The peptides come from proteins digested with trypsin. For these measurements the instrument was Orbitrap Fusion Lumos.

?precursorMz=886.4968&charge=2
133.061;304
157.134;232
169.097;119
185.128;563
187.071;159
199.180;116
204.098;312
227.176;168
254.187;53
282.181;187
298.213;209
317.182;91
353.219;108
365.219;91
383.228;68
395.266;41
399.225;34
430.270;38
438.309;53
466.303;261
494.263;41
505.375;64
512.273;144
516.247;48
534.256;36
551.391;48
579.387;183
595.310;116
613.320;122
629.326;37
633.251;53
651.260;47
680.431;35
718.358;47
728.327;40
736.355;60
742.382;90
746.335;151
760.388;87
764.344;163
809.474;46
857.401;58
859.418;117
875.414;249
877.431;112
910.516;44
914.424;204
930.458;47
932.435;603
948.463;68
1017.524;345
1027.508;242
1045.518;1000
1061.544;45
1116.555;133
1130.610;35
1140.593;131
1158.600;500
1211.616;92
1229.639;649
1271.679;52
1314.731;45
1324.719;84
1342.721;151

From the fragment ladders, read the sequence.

The precursor appears at m/z 886.4968 with charge 2+; its neutral mass is 1770.979 Da.

With water plus a proton (19.018) as the starting point, the y ladder from the C-terminus reads:
y1 133.061: +114.043 = N
y2 204.098: +71.037 = A
y3 317.182: +113.084 = L/I
y4 430.270: +113.088 = L/I
Last y -> MH+ (whole peptide): 1341.72 = an unresolved gap

Starting from a proton (1.007), the b series reads from the N-terminus:
b2 185.128: +184.121 = a mass that would fit A + L/I
b3 298.213: +113.085 = L/I
b4 395.266: +97.053 = P
b5 466.303: +71.037 = A
b6 579.387: +113.084 = L/I
b7 680.431: +101.044 = T
b8 809.474: +129.043 = E
b9 910.516: +101.042 = T
b? 1229.639: +319.123 = an unresolved gap
b? 1342.721: +113.082 = L/I

The steps fix [184.121 Da]LPALTET[319.123 Da]LLLAN, where a mass stands for residues that they leave open. Each L may be isoleucine.

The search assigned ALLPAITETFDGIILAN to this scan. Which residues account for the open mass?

Gap 184.121 -> AL (184.121)
Gap 319.123 -> FDG (319.117)
Peptide mass: 1770.977 Da (calculated).

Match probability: 99%
Fragment matches:
- y1, 133.061
- y2, 204.098
- y3, 317.182
- y4, 430.270
- b2, 185.128
- b3, 298.213
- b4, 395.266
- b5, 466.303
- b6, 579.387
- b7, 680.431
- b8, 809.474
- b9, 910.516
- b12, 1229.639
- b13, 1342.721
- y2-NH3, 187.071
- b13-H2O, 1324.719
- a2, 157.134
- a5, 438.309
- a6, 551.391
- a13, 1314.731
- internal LPA, 282.181
- internal PAIT, 383.228
- internal DGII, 399.225
- internal PAITE, 512.273
- internal PAITET, 613.320